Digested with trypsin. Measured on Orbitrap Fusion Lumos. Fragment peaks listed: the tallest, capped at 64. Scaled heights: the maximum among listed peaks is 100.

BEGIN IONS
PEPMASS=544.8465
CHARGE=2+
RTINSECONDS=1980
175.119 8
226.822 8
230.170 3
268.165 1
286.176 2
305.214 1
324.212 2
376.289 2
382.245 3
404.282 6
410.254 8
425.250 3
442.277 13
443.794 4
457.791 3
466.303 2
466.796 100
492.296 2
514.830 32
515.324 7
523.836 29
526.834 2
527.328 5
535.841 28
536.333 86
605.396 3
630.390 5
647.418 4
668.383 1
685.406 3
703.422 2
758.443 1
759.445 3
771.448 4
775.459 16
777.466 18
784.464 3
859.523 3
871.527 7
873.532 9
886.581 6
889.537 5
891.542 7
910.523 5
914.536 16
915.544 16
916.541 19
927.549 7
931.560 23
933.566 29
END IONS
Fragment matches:
* 175.119 = y1+ +R
* 442.277 = y4+ +PGL
* 685.406 = y6+ +SR
* 404.282 = b1+ +[TMTpro]-V
* 647.418 = b3+ +SR
* 457.791 = b6++ +PGL
* 425.250 = y4-NH3+
* 668.383 = y6-NH3+
* 630.390 = b3-NH3+
* 784.464 = b5-NH3+
* 376.289 = a1+
* 535.841 = precursor-H2O++
* 536.333 = precursor-NH3++
* 268.165 = int. PGL
* 305.214 = cleaved tag
Suggested sequence: [TMTpro]-VSRPGLR - 0.55
Neutral mass: 1087.678 Da